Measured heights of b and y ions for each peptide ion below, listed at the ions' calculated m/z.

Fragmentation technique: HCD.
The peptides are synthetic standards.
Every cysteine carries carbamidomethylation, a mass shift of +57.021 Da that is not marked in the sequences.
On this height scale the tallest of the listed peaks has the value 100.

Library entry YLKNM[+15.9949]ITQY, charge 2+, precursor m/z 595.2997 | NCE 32
182.081   100 = y1
277.155   47 = b2
310.140   34 = y2
333.668   32 = b5(2+)
405.250   6 = b3
411.187   18 = y3
440.733   22 = b7(2+)
504.763   12 = b8(2+)
519.293   22 = b4
666.328   63 = b5
779.412   32 = b6
880.460   31 = b7
913.445   40 = y7
1008.518   7 = b8
1026.529   7 = y8

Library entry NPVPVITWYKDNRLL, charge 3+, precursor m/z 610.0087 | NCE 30
132.102   2 = y1
212.103   18 = b2
311.171   33 = b3
379.730   2 = y6(2+)
461.261   3 = y7(2+)
507.293   8 = b5
515.330   14 = y4
554.301   4 = y8(2+)
604.825   8 = y9(2+)
630.357   10 = y5
661.367   18 = y10(2+)
710.901   8 = y11(2+)
758.452   12 = y6
759.427   100 = y12(2+)
808.962   6 = y13(2+)
921.515   11 = y7
1107.595   7 = y8
1208.642   9 = y9
1321.726   4 = y10

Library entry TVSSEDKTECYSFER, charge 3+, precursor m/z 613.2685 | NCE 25
201.123   15 = b2
288.155   1 = b3
538.262   2 = y4
610.274   2 = y9(2+)
667.788   3 = y10(2+)
701.325   2 = y5
732.309   3 = y11(2+)
775.825   8 = y12(2+)
819.341   100 = y13(2+)
861.356   2 = y6
868.875   1 = y14(2+)
990.399   1 = y7
1091.446   3 = y8

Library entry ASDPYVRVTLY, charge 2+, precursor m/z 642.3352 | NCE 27
159.076   10 = b2
182.081   39 = y1
274.103   13 = b3
295.165   22 = y2
371.156   3 = b4
396.213   2 = y3
444.732   1 = b8(2+)
495.256   9 = b9(2+)
505.787   100 = y8(2+)
534.219   2 = b5
551.798   14 = b10(2+)
563.301   11 = y9(2+)
651.382   18 = y5
750.451   14 = y6
789.389   3 = b7
888.457   5 = b8
913.514   13 = y7
989.505   13 = b9
1010.567   47 = y8
1102.589   14 = b10
1125.594   8 = y9
1212.626   1 = y10

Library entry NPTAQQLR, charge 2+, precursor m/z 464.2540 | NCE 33
175.119   25 = y1
212.103   13 = b2
272.664   2 = y4(2+)
288.203   20 = y2
313.151   2 = b3
407.233   27 = y7(2+)
416.262   35 = y3
544.320   45 = y4
615.357   100 = y5
716.405   65 = y6
813.458   8 = y7

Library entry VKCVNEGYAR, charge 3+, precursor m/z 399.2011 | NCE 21
175.119   9 = y1
205.113   7 = y3(2+)
228.171   5 = b2
233.624   5 = y4(2+)
246.156   48 = y2
298.145   1 = y5(2+)
301.160   9 = b5(2+)
355.167   4 = y6(2+)
365.681   12 = b6(2+)
388.201   7 = b3
394.192   8 = b7(2+)
409.219   46 = y3
466.241   100 = y4
484.716   7 = y8(2+)
487.270   7 = b4
548.764   62 = y9(2+)
595.283   34 = y5
601.313   8 = b5
709.326   7 = y6
730.355   2 = b6
787.377   3 = b7
808.395   1 = y7
968.425   2 = y8

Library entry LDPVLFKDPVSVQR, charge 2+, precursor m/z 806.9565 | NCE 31
175.119   5 = y1
229.118   3 = b2
303.178   2 = y2
326.171   10 = b3
402.246   1 = y3
425.239   17 = b4
464.761   3 = b8(2+)
489.278   5 = y4
538.324   14 = b5
594.840   14 = y10(2+)
644.375   3 = y11(2+)
685.399   82 = y6
692.901   100 = y12(2+)
750.414   7 = y13(2+)
800.426   31 = y7
928.521   31 = y8
1075.589   36 = y9
1188.674   19 = y10
1287.742   2 = y11
1384.795   3 = y12

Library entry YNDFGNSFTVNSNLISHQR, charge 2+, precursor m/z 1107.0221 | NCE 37
175.119   36 = y1
278.114   49 = b2
303.178   32 = y2
393.140   80 = b3
440.236   32 = y3
527.268   100 = y4
597.230   8 = b5
640.353   40 = y5
753.437   23 = y6
867.480   22 = y7
954.512   50 = y8
1068.554   95 = y9
1167.623   58 = y10
1268.671   77 = y11
1415.739   33 = y12
1502.771   30 = y13
1673.835   23 = y15

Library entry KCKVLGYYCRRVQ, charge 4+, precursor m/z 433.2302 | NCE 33
147.076   24 = y1
258.652   2 = b4(2+)
289.133   10 = b2
359.693   3 = y5(2+)
405.541   1 = y9(3+)
417.228   5 = b3
441.224   8 = y6(2+)
481.263   2 = y11(3+)
506.768   1 = b8(2+)
516.296   3 = b4
522.756   10 = y7(2+)
534.606   11 = y12(3+)
551.267   100 = y8(2+)
607.809   45 = y9(2+)
657.343   15 = y10(2+)
718.378   9 = y5
721.390   2 = y11(2+)

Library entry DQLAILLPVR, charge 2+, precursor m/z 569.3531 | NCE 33
175.119   12 = y1
244.093   100 = b2
357.177   41 = b3
371.240   28 = y3
428.214   24 = b4
484.324   30 = y4
541.298   8 = b5
597.408   63 = y5
654.382   3 = b6
710.492   57 = y6
781.529   74 = y7
894.614   44 = y8

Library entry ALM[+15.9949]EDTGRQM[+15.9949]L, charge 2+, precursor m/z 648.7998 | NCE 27
185.128   29 = b2
279.137   14 = y2
332.164   32 = b3
407.196   6 = y3
461.206   11 = b4
509.735   12 = b9(2+)
556.739   100 = y9(2+)
563.297   9 = y4
576.233   12 = b5
583.252   24 = b10(2+)
613.281   23 = y10(2+)
620.318   40 = y5
677.281   7 = b6
721.366   51 = y6
734.303   2 = b7
836.393   60 = y7
890.404   13 = b8
965.436   91 = y8
1018.462   13 = b9
1112.471   37 = y9
1165.498   1 = b10

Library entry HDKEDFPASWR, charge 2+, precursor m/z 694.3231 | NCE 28
175.119   9 = y1
253.093   100 = b2
361.198   3 = y2
381.188   14 = b3
448.230   4 = y3
510.231   8 = b4
519.267   2 = y4
568.280   13 = y9(2+)
616.320   38 = y5
625.258   38 = b5
625.794   36 = y10(2+)
763.389   59 = y6
772.326   17 = b6
869.379   1 = b7
878.416   26 = y7
940.416   3 = b8
1007.458   41 = y8
1027.448   2 = b9
1135.553   75 = y9
1213.527   4 = b10
1250.580   28 = y10